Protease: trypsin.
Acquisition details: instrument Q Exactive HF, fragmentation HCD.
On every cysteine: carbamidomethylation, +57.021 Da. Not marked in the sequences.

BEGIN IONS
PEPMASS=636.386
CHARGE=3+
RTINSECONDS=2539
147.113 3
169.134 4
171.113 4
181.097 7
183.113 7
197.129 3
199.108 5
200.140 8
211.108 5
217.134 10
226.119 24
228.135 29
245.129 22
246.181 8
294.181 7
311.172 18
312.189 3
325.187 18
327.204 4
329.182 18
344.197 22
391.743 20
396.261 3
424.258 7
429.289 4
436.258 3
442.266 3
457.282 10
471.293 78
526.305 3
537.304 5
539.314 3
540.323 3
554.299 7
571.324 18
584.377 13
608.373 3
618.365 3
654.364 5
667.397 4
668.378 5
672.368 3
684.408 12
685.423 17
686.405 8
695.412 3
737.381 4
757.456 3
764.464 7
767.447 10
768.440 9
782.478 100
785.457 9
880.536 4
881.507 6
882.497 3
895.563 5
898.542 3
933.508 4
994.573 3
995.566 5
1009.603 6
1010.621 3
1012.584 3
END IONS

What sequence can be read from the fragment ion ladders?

A neutral mass of 1906.136 Da follows from the precursor at m/z 636.386 with charge 3+.

Beginning at water plus a proton (19.018), read the y ions from the C-terminus:
y1 147.113: +128.095 = K
y2 246.181: +99.068 = V
y4 471.293: +225.112 = possibly P + Q (order not shown)
y5 584.377: +113.084 = L/I
y6 685.423: +101.046 = T
y7 782.478: +97.055 = P
y8 895.563: +113.085 = L/I
y9 1009.603: +114.040 = N
Difference between MH+ and the last y ion: 897.54 = a stretch of undetermined residues

The b ladder begins at 1.007 (a proton) and is read from the N-terminus:
b2 228.135: +227.128 = possibly A + R, or L/I + N, or Q + V (order not shown)
b3 329.182: +101.047 = T
b4 442.266: +113.084 = L/I
b5 539.314: +97.048 = P
b7 785.457: +246.143 = possibly F + V (order not shown)
b8 898.542: +113.085 = L/I
b9 1012.584: +114.042 = N

From these steps alone: (227.128 Da)TLP(246.143 Da)LNLPTL(225.112 Da)VK. Each L may be isoleucine.

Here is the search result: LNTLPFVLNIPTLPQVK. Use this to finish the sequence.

Gap 227.128 -> LN (227.127)
Gap 246.143 -> FV (246.137)
Gap 225.112 -> PQ (225.111)
The peptide's calculated mass is 1906.129 Da.

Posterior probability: 0.99
Peak annotations:
y1 147.11
int. PT-CO 171.11
int. PT-H2O 181.10
int. PT 199.11
a2 200.14
b2-NH3 211.11
int. PF-CO 217.13
int. PQ 226.12
b2 228.14
int. PF 245.13
y2 246.18
b3-H2O 311.17
int. NIP 325.19
int. VLN 327.20
b3 329.18
int. PFV 344.20
y7^2 391.74
b4-H2O 424.26
b4 442.27
int. LPFV 457.28
y4 471.29
int. PTLPQ 537.30
b5 539.31
int. PFVLN 571.32
y5 584.38
b6-H2O 668.38
int. PFVLNI 684.41
y6 685.42
a7 757.46
y7-H2O 764.46
b7-H2O 767.45
y7 782.48
b7 785.46
b8-H2O 880.54
b8-NH3 881.51
y8 895.56
b8 898.54
b9-H2O 994.57
b9-NH3 995.57
y9 1009.60
b9 1012.58